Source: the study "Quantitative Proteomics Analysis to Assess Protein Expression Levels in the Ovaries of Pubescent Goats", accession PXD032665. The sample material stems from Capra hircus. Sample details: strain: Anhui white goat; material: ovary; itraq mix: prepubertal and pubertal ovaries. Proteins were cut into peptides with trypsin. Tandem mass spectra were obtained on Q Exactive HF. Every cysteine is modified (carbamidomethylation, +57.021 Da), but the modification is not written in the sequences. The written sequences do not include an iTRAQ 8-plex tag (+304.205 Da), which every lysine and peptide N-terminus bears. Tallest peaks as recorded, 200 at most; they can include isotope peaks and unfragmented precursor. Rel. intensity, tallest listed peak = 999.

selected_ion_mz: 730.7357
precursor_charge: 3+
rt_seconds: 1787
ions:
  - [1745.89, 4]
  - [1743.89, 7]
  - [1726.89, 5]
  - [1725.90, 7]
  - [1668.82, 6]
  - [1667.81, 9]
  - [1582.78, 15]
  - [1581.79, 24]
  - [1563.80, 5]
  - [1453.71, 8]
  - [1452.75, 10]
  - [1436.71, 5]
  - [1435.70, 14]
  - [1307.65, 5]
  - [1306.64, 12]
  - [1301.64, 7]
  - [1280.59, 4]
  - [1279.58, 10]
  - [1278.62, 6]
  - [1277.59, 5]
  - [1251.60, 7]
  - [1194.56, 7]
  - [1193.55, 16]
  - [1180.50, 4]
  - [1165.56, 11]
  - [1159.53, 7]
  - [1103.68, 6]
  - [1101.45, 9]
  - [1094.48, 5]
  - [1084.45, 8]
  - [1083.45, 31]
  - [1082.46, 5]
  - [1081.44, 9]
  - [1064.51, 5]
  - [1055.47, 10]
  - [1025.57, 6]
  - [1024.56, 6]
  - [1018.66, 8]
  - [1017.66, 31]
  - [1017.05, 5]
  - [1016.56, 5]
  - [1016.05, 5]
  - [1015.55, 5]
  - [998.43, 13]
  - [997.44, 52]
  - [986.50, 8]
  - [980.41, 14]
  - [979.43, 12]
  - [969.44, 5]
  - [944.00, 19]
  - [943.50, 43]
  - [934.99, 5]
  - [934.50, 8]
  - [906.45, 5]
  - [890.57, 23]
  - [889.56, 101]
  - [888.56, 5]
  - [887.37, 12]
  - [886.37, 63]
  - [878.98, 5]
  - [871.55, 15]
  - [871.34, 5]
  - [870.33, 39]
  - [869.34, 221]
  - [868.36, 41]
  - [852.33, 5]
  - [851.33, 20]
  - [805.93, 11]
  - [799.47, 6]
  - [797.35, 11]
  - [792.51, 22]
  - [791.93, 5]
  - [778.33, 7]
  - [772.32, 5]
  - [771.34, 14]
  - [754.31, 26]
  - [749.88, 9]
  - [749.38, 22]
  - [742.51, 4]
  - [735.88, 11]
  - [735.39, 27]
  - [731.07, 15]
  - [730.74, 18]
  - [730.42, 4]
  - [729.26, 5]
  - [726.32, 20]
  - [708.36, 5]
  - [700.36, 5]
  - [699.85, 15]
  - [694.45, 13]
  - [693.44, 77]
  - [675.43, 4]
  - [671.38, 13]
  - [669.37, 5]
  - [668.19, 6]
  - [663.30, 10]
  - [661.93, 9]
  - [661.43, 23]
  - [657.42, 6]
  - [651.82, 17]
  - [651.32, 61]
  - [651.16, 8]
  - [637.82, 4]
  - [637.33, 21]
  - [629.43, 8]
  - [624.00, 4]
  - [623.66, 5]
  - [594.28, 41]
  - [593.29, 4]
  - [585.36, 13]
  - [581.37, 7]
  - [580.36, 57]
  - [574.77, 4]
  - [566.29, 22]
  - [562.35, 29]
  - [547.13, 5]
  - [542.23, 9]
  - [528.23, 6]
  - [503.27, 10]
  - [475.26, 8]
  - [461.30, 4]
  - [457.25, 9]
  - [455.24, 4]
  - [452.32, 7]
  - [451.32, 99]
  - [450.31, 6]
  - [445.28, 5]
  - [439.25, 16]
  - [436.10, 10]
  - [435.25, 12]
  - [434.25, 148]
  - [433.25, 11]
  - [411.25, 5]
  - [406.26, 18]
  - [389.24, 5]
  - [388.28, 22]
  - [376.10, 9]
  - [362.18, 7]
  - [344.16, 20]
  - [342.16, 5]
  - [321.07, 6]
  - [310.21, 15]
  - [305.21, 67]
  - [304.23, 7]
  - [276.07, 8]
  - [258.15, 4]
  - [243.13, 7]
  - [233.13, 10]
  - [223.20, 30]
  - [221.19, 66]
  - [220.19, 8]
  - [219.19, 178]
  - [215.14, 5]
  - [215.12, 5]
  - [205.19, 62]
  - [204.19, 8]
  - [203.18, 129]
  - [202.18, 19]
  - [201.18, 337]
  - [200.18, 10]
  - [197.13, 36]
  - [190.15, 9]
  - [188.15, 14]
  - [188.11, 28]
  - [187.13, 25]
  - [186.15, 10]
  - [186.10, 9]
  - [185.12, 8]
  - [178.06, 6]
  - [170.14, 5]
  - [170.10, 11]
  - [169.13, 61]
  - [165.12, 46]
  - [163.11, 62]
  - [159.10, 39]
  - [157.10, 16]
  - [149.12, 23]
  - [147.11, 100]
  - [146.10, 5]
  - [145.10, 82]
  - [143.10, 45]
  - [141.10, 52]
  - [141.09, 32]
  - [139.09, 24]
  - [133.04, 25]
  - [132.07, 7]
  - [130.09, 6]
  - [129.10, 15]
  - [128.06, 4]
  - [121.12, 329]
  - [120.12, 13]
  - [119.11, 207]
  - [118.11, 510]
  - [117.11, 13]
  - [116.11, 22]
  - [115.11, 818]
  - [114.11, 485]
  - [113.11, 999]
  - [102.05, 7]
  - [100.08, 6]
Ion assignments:
451.32,y1
580.36,y2
693.44,y3
792.51,y4
889.56,y5
445.28,y5++
661.43,y6++
878.98,y9++
434.25,b1
594.28,b2
754.31,b3
869.34,b4
1301.64,b5
651.32,b5++
699.85,b6++
749.38,b7++
805.93,b8++
562.35,y2-H2O
675.43,y3-H2O
871.55,y5-H2O
851.33,b4-H2O
406.26,a1
566.29,a2
726.32,a3
730.74,parent+++
310.21,PVL internal
436.10,CCD internal
439.25,PVLE internal
742.51,KPVL internal
102.05,E immonium
133.04,C(cam) immonium
305.21,cleaved tag
113.11,tag reporter
114.11,tag reporter
115.11,tag reporter
116.11,tag reporter
117.11,tag reporter
118.11,tag reporter
119.11,tag reporter
120.12,tag reporter
121.12,tag reporter
435.25,b1 13C
452.32,y1 13C
581.37,y2 13C
651.82,b5++ 13C
661.93,y6++ 13C
694.45,y3 13C
700.36,b6++ 13C
731.07,parent+++ 13C
749.88,b7++ 13C
890.57,y5 13C
Peptide: ECCDKPVLEK
Match confidence: near certain
Not ruled out: n/a
Chemical formula: C73[13C]21H160N23[15N]3O28S2; Monoisotopic mass: 2189.1952 Da; Intensity explained: 63%; Backbone bonds with an ion: 9 of 9; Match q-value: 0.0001; Neutral mass: 2189.185 Da